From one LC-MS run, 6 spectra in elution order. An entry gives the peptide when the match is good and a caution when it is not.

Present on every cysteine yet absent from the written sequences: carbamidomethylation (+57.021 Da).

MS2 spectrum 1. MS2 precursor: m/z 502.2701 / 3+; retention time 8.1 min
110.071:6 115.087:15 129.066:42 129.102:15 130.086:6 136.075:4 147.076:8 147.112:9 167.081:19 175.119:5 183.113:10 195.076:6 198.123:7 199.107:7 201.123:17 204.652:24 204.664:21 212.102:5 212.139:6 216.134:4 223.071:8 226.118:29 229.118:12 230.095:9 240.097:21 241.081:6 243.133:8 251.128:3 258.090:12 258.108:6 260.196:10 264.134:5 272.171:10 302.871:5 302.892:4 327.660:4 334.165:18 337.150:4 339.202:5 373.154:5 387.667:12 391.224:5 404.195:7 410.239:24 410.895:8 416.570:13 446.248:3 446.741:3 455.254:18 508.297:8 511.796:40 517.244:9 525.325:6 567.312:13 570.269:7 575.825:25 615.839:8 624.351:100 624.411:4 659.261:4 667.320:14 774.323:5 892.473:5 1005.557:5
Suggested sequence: EQPQLQQQPRPR, 99%
Modified residues: none
Ion assignments:
110.071 6 ?
115.087 15 ?
129.066 42 ?
129.102 15 ?
130.086 6 ?
136.075 4 ?
147.076 8 ?
147.112 9 ?
167.081 19 ?
175.119 5 y1
183.113 10 ?
195.076 6 ?
198.123 7 ?
199.107 7 ?
201.123 17 ?
204.652 24 ?
204.664 21 ?
212.102 5 ?
212.139 6 ?
216.134 4 ?
223.071 8 ?
226.118 29 ?
229.118 12 ?
230.095 9 ?
240.097 21 b2-H2O
241.081 6 b2-NH3
243.133 8 ?
251.128 3 ?
258.090 12 ?
258.108 6 b2
260.196 10 ?
264.134 5 ?
272.171 10 y2
302.871 5 ?
302.892 4 ?
327.660 4 ?
334.165 18 ?
337.150 4 b3-H2O
339.202 5 int(PQL)
373.154 5 ?
387.667 12 ?
391.224 5 y6++
404.195 7 ?
410.239 24 ?
410.895 8 ?
416.570 13 y10+++
446.248 3 ?
446.741 3 y7-NH3++
455.254 18 y7++
508.297 8 y4-NH3
511.796 40 y8++
517.244 9 ?
525.325 6 y4
567.312 13 y9-NH3++
570.269 7 ?
575.825 25 y9++
615.839 8 y10-NH3++
624.351 100 y10++
624.411 4 ?
659.261 4 ?
667.320 14 ?
774.323 5 ?
892.473 5 y7-NH3
1005.557 5 y8-NH3

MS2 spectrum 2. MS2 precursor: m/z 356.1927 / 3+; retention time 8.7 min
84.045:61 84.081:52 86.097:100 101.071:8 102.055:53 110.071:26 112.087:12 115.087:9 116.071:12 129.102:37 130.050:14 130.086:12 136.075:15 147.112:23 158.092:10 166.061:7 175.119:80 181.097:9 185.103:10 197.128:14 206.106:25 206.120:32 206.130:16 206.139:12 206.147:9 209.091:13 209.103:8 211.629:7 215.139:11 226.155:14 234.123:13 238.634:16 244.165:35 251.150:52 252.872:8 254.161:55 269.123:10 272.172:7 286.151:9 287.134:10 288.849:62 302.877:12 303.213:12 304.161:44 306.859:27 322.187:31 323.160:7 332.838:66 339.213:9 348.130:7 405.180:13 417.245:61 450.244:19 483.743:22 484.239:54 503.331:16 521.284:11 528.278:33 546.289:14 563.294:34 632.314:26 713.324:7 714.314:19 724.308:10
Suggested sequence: LHAQAELER, 99%
Modified residues: none
Ion assignments:
84.045 61 imm(E-H2O)
84.081 52 ?
86.097 100 imm(L/I)
101.071 8 imm(Q)
102.055 53 imm(E)
110.071 26 imm(H)
112.087 12 imm(R-NH3)
115.087 9 ?
116.071 12 ?
129.102 37 ?
130.050 14 ?
130.086 12 ?
136.075 15 ?
147.112 23 ?
158.092 10 y1-NH3
166.061 7 ?
175.119 80 y1
181.097 9 ?
185.103 10 ?
197.128 14 ?
206.106 25 ?
206.120 32 ?
206.130 16 ?
206.139 12 ?
206.147 9 ?
209.091 13 ?
209.103 8 ?
211.629 7 ?
215.139 11 ?
226.155 14 ?
234.123 13 ?
238.634 16 ?
244.165 35 ?
251.150 52 b2
252.872 8 ?
254.161 55 ?
269.123 10 ?
272.172 7 ?
286.151 9 y2-H2O
287.134 10 y2-NH3
288.849 62 ?
302.877 12 ?
303.213 12 ?
304.161 44 y2
306.859 27 ?
322.187 31 b3
323.160 7 ?
332.838 66 ?
339.213 9 ?
348.130 7 ?
405.180 13 ?
417.245 61 y3
450.244 19 b4
483.743 22 ?
484.239 54 ?
503.331 16 ?
521.284 11 b5
528.278 33 y4-H2O
546.289 14 y4
563.294 34 ?
632.314 26 b6-H2O
713.324 7 ?
714.314 19 ?
724.308 10 ?

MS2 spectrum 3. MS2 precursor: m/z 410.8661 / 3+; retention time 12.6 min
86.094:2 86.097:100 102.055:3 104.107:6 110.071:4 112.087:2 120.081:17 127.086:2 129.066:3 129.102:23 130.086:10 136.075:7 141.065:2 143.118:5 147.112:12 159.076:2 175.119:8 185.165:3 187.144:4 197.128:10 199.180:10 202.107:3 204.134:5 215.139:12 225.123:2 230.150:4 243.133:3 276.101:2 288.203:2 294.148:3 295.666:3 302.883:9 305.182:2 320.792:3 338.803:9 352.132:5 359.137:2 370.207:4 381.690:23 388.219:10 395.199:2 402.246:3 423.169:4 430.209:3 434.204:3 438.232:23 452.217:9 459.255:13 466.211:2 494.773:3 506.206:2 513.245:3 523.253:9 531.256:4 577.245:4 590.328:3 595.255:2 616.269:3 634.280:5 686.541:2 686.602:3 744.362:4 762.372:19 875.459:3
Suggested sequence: FGM(+15.99)AATLAGTM(+15.99)K, 99%
Modified residues: oxidation on M3 and oxidation on M11
Ion assignments:
86.094 2 ?
86.097 100 imm(L/I)
102.055 3 ?
104.107 6 ?
110.071 4 ?
112.087 2 ?
120.081 17 imm(F)
127.086 2 ?
129.066 3 ?
129.102 23 y1-H2O
130.086 10 y1-NH3
136.075 7 ?
141.065 2 ?
143.118 5 ?
147.112 12 y1
159.076 2 ?
175.119 8 ?
185.165 3 ?
187.144 4 ?
197.128 10 ?
199.180 10 ?
202.107 3 ?
204.134 5 ?
215.139 12 ?
225.123 2 ?
230.150 4 y2-CH4SO
243.133 3 ?
276.101 2 int(GM(+15.99)A)
288.203 2 ?
294.148 3 y2
295.666 3 ?
302.883 9 ?
305.182 2 ?
320.792 3 ?
338.803 9 ?
352.132 5 b3
359.137 2 ?
370.207 4 ?
381.690 23 ?
388.219 10 y4-CH4SO
395.199 2 y3
402.246 3 ?
423.169 4 b4
430.209 3 b5-CH4SO
434.204 3 y4-H2O
438.232 23 ?
452.217 9 y4
459.255 13 y5-CH4SO
466.211 2 ?
494.773 3 ?
506.206 2 ?
513.245 3 ?
523.253 9 y5
531.256 4 b6-CH4SO
577.245 4 b6-H2O
590.328 3 ?
595.255 2 b6
616.269 3 ?
634.280 5 ?
686.541 2 ?
686.602 3 ?
744.362 4 ?
762.372 19 ?
875.459 3 ?

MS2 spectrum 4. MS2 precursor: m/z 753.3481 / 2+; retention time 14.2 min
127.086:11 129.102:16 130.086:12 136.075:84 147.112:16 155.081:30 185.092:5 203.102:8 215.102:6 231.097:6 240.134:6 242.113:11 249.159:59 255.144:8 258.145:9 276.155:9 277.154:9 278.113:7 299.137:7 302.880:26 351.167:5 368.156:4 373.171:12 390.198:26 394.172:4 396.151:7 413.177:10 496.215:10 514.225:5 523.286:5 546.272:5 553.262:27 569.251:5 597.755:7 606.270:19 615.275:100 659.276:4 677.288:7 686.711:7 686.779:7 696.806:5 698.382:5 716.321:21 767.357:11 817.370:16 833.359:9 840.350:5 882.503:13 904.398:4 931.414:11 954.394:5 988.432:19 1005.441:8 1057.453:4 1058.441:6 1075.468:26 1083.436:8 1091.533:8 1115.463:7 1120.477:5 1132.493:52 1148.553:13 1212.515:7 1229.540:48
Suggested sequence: IYPGSGNTYYNEK, 99%
Modified residues: none
Ion assignments:
127.086 11 int(PG-CO)
129.102 16 y1-H2O
130.086 12 y1-NH3
136.075 84 imm(Y)
147.112 16 y1
155.081 30 int(PG)
185.092 5 ?
203.102 8 ?
215.102 6 ?
231.097 6 ?
240.134 6 ?
242.113 11 int(PGS)
249.159 59 a2
255.144 8 ?
258.145 9 y2-H2O
276.155 9 y2
277.154 9 b2
278.113 7 int(YN)
299.137 7 int(PGSG)
302.880 26 ?
351.167 5 ?
368.156 4 ?
373.171 12 y3-NH3
390.198 26 y3
394.172 4 ?
396.151 7 ?
413.177 10 int(PGSGN)
496.215 10 ?
514.225 5 int(PGSGNT)
523.286 5 ?
546.272 5 ?
553.262 27 y4
569.251 5 ?
597.755 7 ?
606.270 19 y11-H2O++
615.275 100 y11++
659.276 4 ?
677.288 7 ?
686.711 7 ?
686.779 7 ?
696.806 5 y12++
698.382 5 ?
716.321 21 y5
767.357 11 ?
817.370 16 y6
833.359 9 ?
840.350 5 ?
882.503 13 ?
904.398 4 ?
931.414 11 y7
954.394 5 ?
988.432 19 y8
1005.441 8 ?
1057.453 4 y9-H2O
1058.441 6 y9-NH3
1075.468 26 y9
1083.436 8 ?
1091.533 8 ?
1115.463 7 y10-NH3
1120.477 5 ?
1132.493 52 y10
1148.553 13 ?
1212.515 7 ?
1229.540 48 y11
Likely interfering peptide: TEQGPQVDETQFK, 2+, precursor 753.86. Ions: 231.10 (b2); 523.29 (y4); 767.36 (y6); 1091.53 (y9); 1148.55 (y10)

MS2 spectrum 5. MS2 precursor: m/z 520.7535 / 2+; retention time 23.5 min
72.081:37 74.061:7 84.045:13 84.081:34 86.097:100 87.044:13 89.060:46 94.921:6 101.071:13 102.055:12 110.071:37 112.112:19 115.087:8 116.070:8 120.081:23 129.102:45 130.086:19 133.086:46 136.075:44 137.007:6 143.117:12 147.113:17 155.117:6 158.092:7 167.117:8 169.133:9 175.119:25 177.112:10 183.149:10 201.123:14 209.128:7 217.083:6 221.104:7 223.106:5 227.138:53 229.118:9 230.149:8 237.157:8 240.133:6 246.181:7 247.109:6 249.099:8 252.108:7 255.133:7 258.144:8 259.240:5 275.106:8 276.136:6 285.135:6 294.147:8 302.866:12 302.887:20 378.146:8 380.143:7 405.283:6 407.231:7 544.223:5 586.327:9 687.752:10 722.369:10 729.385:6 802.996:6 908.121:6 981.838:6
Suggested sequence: none found

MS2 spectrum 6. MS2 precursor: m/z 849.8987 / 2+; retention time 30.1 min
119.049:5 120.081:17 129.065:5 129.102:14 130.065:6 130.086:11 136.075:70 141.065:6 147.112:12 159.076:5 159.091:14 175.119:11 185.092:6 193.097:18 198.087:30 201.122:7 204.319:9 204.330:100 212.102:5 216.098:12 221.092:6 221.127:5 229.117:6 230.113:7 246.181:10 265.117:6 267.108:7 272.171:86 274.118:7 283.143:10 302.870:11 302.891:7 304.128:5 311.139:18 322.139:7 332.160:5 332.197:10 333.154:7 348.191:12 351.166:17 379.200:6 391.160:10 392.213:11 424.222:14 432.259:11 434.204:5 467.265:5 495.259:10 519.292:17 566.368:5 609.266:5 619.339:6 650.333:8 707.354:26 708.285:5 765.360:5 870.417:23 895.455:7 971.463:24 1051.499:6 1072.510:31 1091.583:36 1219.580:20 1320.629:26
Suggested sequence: ASGYTFTTYGMSWVK, 99%
Modified residues: none
Ion assignments:
119.049 5 ?
120.081 17 imm(F)
129.065 5 ?
129.102 14 y1-H2O
130.065 6 ?
130.086 11 y1-NH3
136.075 70 imm(Y)
141.065 6 b2-H2O
147.112 12 y1
159.076 5 b2
159.091 14 imm(W)
175.119 11 ?
185.092 6 ?
193.097 18 int(GY-CO)
198.087 30 b3-H2O
201.122 7 ?
204.319 9 ?
204.330 100 ?
212.102 5 ?
216.098 12 b3
221.092 6 int(GY)
221.127 5 ?
229.117 6 ?
230.113 7 ?
246.181 10 y2
265.117 6 int(YT)
267.108 7 ?
272.171 86 ?
274.118 7 int(SW)
283.143 10 ?
302.870 11 ?
302.891 7 ?
304.128 5 int(GYT-H2O)
311.139 18 ?
322.139 7 int(GYT)
332.160 5 ?
332.197 10 ?
333.154 7 ?
348.191 12 ?
351.166 17 ?
379.200 6 ?
391.160 10 ?
392.213 11 ?
424.222 14 ?
432.259 11 y3
434.204 5 ?
467.265 5 ?
495.259 10 ?
519.292 17 y4
566.368 5 ?
609.266 5 b6-H2O
619.339 6 ?
650.333 8 y5
707.354 26 y6
708.285 5 ?
765.360 5 ?
870.417 23 y7
895.455 7 ?
971.463 24 y8
1051.499 6 ?
1072.510 31 y9
1091.583 36 ?
1219.580 20 y10
1320.629 26 y11

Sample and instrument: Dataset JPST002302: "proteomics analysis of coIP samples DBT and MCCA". Taxonomy: Mus musculus. Experimental condition: genotype: wild type; treatment: IgG control pull-down. Digestion protease: trypsin. The measurements used Q Exactive as the mass spectrometer and HCD for fragmentation.